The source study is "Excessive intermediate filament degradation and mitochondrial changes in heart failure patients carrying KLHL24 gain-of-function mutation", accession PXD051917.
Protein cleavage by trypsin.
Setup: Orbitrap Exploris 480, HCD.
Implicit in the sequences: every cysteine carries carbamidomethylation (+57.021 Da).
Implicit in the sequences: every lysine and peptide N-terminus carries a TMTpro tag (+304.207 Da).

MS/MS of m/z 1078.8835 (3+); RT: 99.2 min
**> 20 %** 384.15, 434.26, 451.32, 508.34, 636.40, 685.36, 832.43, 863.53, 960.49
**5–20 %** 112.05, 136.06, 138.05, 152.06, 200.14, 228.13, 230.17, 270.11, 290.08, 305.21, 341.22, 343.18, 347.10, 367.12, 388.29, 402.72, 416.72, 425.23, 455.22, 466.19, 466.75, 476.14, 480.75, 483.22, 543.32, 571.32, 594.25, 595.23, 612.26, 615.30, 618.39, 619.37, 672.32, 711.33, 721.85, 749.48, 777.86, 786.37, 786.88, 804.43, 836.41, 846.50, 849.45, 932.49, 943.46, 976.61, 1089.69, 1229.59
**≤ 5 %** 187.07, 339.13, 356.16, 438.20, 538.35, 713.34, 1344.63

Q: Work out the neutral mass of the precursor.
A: Multiplying (m/z − 1.00728) by 3 gives a neutral mass of 3233.629 Da.

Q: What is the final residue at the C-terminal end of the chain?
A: K, lysine.

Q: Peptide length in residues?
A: 23 amino acid residues.

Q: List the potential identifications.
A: EHNFQPGDNVEVCEGELINLQGK (99%)

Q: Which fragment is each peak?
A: 960.49 (b5), 508.34 (y2), 832.43 (b4), 636.40 (y3), 863.53 (y5), 685.36 (b3), 384.15 (internal PGDN), 451.32 (y1), 434.26 (b1), 571.32 (b2), 480.75 (b5^2), 749.48 (y4), 932.49 (a5), 343.18 (b3^2), 786.88 (b11^2 isotope), 612.26 (internal PGDNVE), 619.37 (y3-NH3), 804.43 (a4), 721.85 (b10^2), 483.22 (internal PGDNV), 672.32 (b9^2), 786.37 (b11^2), 976.61 (y6), 305.21 (cleaved tag), 290.08 (internal CE), 416.72 (b4^2), 270.11 (internal PGD), 347.10 (internal CEG), 476.14 (internal CEGE), 615.30 (b8^2), 543.32 (a2), 228.13 (internal IN), 777.86 (b11-NH3^2), 1229.59 (b8), 618.39 (y3-H2O), 943.46 (b5-NH3), 846.50 (y5-NH3), 1089.69 (y7), 200.14 (internal IN-CO), 341.22 (internal LIN), 713.34 (b10-NH3^2), 187.07 (internal EG)

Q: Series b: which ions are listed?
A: b1, b2, b3, b4, b5, b8, b9, b10 and b11.

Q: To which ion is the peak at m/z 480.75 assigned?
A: It is b5^2 at m/z 480.75: the first 5 residues (EHNFQ), charge 2+.

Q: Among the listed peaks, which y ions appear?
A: y1, y2, y3, y4, y5, y6 and y7.